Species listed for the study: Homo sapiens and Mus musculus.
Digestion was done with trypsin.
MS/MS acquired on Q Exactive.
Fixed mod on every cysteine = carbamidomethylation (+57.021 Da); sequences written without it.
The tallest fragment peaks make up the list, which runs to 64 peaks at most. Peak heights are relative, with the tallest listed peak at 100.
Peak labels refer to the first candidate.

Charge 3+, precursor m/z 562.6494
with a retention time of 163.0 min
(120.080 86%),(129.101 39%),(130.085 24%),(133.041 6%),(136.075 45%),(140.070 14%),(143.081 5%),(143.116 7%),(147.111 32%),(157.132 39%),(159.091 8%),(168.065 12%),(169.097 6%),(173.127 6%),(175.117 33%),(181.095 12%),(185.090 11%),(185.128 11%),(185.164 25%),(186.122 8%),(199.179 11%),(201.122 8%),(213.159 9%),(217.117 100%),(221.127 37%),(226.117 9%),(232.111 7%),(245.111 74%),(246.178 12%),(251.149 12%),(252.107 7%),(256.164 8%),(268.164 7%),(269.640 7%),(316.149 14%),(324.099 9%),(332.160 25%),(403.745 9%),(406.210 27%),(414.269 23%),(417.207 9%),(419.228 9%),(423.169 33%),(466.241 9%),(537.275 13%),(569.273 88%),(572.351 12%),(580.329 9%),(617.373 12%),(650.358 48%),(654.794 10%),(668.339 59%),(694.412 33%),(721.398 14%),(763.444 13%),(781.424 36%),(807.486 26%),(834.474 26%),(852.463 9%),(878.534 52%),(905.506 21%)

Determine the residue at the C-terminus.
K, that is, lysine.

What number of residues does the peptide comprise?
15 residues long.

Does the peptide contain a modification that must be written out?
No, none.

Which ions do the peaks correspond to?
129.10 y1-H2O, 130.09 y1-NH3, 133.04 C(cam) immonium, 136.08 Y immonium, 147.11 y1, 246.18 y2, 251.15 b2, 256.16 internal ALA, 406.21 y3, 423.17 internal VYC, 466.24 b4, 569.27 y4, 650.36 b6, 668.34 y5, 763.44 b7, 781.42 y6, 834.47 b8, 852.46 y7, 905.51 b9

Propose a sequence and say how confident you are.
LHNTIALAALVYCVK
ID confidence: 0.99

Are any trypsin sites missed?
Zero missed sites.

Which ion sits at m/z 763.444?
The identity of the m/z 763.444 peak is b7: the first 7 residues (LHNTIAL), charge 1+.